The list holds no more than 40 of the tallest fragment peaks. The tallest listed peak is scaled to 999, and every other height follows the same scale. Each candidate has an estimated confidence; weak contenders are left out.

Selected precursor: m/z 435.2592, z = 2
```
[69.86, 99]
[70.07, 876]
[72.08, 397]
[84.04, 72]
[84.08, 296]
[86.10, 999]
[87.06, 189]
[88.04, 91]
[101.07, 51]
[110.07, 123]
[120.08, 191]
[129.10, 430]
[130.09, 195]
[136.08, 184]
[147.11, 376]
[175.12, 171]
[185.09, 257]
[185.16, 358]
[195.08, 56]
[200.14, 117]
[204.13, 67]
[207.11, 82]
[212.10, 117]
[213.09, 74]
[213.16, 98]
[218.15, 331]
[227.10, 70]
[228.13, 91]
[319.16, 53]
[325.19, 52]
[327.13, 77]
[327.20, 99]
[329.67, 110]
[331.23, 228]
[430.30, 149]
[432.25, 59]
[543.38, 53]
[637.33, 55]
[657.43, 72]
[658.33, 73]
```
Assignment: DPNIVIAK (confidence 0.99)
Formula: C39H68N10O12; Theoretical neutral mass: 868.5018 Da; Precursor error: +2.3 ppm; Bond coverage: 6 of 7; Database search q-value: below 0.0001; Organism: Homo sapiens; Order taken from the database: D1-P2
Interpreted peaks:
70.07: Imm-P
72.08: Imm-V
84.08: Imm-K-NH3
86.10: Imm-L/I
87.06: Imm-N
88.04: a1
129.10: y1-H2O
130.09: y1-NH3
147.11: y1
185.09: a2
185.16: internal IV-CO
195.08: b2-H2O
200.14: y2-H2O
212.10: internal PN
213.09: b2
213.16: internal IV
218.15: y2
228.13: internal NI
325.19: internal PNI
327.13: b3
327.20: internal NIV
331.23: y3
430.30: y4
543.38: y5
657.43: y6

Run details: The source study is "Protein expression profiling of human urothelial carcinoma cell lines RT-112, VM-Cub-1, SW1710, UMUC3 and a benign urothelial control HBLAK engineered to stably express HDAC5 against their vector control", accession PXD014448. Species: Homo sapiens. For digestion, trypsin was used. The mass spectrometer used was Q Exactive, with HCD as the fragmentation method.